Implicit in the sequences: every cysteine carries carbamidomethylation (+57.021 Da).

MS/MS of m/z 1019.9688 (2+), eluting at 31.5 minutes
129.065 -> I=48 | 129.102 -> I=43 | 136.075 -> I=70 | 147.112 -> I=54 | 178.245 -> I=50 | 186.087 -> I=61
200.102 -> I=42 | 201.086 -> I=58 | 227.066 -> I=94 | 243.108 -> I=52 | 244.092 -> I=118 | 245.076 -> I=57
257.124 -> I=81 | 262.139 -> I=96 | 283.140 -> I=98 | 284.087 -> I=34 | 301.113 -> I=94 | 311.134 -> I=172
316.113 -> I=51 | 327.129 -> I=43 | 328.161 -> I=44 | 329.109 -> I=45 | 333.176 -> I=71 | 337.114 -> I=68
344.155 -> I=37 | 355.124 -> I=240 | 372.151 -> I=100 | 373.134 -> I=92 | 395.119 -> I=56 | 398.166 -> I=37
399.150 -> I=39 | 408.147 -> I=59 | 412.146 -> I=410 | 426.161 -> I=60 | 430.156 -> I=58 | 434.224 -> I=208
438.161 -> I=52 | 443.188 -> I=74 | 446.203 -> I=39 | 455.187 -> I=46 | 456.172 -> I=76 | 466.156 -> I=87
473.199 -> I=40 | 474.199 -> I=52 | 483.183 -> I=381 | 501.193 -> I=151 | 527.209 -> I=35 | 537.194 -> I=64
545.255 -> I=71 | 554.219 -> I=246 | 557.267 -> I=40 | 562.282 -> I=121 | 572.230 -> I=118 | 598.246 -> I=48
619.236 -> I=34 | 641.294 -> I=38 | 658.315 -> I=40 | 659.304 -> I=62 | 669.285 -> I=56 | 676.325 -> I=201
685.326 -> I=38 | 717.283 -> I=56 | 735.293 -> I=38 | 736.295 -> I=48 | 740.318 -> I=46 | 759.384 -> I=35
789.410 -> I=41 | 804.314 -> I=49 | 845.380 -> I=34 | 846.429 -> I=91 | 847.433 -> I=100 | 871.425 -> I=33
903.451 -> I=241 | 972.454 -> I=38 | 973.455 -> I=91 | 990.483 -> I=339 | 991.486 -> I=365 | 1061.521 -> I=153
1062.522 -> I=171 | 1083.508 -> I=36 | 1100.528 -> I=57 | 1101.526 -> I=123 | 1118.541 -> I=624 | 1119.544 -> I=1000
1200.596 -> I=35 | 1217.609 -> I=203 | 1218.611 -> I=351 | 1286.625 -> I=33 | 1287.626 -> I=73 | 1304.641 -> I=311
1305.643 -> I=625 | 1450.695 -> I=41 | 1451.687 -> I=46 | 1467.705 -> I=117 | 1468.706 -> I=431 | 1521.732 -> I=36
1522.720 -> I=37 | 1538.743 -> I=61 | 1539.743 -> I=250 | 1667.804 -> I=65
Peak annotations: 147.11 [y1]; 262.14 [y2]; 333.18 [y3]; 434.22 [y4]; 562.28 [y5]; 676.33 [y6]; 789.41 [y7]; 846.43 [y8]; 903.45 [y9]; 990.48 [y10]; 1061.52 [y11]; 1118.54 [y12]; 1217.61 [y13]; 1304.64 [y14]; 1467.71 [y15]; 1538.74 [y16]; 245.08 [b2]; 373.13 [b3]; 430.16 [b4]; 501.19 [b5]; 572.23 [b6]; 735.29 [b7]; 129.10 [y1-H2O]; 545.26 [y5-NH3]; 658.32 [y6-H2O]; 659.30 [y6-NH3]; 973.46 [y10-NH3]; 1100.53 [y12-H2O]; 1286.63 [y14-H2O]; 1287.63 [y14-NH3]; 227.07 [b2-H2O]; 355.12 [b3-H2O]; 412.15 [b4-H2O]; 483.18 [b5-H2O]; 554.22 [b6-H2O]; 717.28 [b7-H2O]; 804.31 [b8-H2O]; 473.20 [a5]; 129.07 [int. GA]; 186.09 [int. QG]; 200.10 [int. GAA]; 243.11 [int. NQ]; 244.09 [int. DQ]; 257.12 [int. QGA]; 301.11 [int. DQG]; 328.16 [int. QGAA]; 344.16 [int. NQT]; 372.15 [int. DQGA]; 136.08 [imm Y]; 991.49 [y10 13C]; 1062.52 [y11 13C]
Best candidate: EDQGAAYSVGASGGLNQTADK
Reliability: high
PTMs: none | Elemental formula: C83H131N25O35 | Calculated mass: 2037.9239 Da | Explained intensity: 57% | Bonds covered: 19 of 20 | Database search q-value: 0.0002 | Neutral mass: 2037.923 Da | Stretches of unproven order: E1-D2

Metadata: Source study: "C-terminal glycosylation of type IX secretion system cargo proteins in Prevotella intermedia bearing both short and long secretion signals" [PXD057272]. The sample was obtained from Prevotella intermedia ATCC 25611 = DSM 20706. Sample conditions: strain: ATCC 25611; medium: brain-heart infusion and tryptic soy broth with hemin, vitamin K and cysteine; time: 24 h growth. enzyme=trypsin. These are HCD spectra acquired on Orbitrap Fusion Lumos.